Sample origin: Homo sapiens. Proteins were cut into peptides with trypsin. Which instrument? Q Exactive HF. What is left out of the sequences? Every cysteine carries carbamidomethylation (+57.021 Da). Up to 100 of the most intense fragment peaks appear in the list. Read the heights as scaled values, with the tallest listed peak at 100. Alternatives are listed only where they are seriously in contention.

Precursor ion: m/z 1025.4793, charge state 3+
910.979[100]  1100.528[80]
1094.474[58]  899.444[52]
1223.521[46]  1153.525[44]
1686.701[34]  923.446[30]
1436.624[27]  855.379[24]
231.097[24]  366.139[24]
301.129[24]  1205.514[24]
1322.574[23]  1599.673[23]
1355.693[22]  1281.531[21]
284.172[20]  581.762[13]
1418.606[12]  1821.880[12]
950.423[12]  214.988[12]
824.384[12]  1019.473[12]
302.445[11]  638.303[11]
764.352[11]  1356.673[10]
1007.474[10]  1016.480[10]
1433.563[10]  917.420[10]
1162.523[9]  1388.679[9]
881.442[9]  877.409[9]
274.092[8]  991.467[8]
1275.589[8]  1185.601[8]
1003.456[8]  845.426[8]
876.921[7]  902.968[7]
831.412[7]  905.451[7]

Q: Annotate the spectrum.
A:
284.172 y2
764.352 y6
950.423 y8
1094.474 y10
1223.521 y11
1322.574 y12
1436.624 y13
1599.673 y14
1686.701 y15
301.129 b2
1162.523 b10
581.762 b10++
1275.589 b11
638.303 b11++
1388.679 b12
876.921 b15++
1019.473 b18++
1205.514 y11-H2O
1418.606 y13-H2O

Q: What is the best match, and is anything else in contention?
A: YHM[+15.9949]KADSVVDLLSYNVQ[+0.9840]GSGETTYDHK (confidence 0.90) or YHM[+15.9949]KADSVVDLLSYN[+0.9840]VQGSGETTYDHK (confidence 0.05)

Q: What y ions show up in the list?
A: y2, y6, y8, y10, y11, y12, y13, y14 and y15.

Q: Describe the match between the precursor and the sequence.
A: The deviation from the calculated m/z of 1025.4731 is +6.0 ppm.

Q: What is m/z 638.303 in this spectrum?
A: The ion observed at m/z 638.303 is b11++. It represents the first 11 residues (YHMKADSVVDL), charge 2+.

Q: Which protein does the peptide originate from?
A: Apolipoprotein B-100 (APOB, P04114), residues 1389 to 1415.